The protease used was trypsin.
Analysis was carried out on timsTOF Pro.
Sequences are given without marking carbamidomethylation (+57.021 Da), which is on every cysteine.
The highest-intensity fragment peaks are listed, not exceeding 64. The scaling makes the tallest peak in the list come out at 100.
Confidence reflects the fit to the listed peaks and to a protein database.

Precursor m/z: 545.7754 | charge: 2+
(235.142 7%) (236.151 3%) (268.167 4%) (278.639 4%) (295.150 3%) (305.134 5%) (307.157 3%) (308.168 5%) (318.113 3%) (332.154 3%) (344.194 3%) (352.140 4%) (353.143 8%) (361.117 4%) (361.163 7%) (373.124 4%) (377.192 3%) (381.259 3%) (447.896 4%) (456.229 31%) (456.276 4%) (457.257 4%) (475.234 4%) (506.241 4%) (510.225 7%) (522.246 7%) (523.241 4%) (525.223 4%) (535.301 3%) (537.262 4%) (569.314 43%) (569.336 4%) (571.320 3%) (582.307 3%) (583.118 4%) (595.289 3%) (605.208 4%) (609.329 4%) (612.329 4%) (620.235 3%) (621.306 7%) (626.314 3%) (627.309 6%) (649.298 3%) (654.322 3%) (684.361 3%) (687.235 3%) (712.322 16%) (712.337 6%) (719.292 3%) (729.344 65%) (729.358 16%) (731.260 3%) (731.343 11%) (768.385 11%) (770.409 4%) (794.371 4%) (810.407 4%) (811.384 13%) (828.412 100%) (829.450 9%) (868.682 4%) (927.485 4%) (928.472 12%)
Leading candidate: YVVCLGSHR
Estimated probability: 99%
Other possibilities: none found
Modifications: only the fixed ones | Molecular formula: C47H75N15O13S | Share of listed intensity explained: 54% | Backbone bonds with an ion: 5 of 8 | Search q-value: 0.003 | Observed mass: 1089.536 Da | Order not fixed by the main ion series: G6-R9
Peaks accounted for: 828.412 (y7), 729.344 (y6), 569.314 (y5), 456.229 (y4), 712.322 (y6-NH3), 811.384 (y7-NH3), 235.142 (a2), 537.262 (parent-NH3++), 927.485 (y8), 810.407 (y7-H2O), 344.194 (b3-H2O), 295.150 (y2-NH3)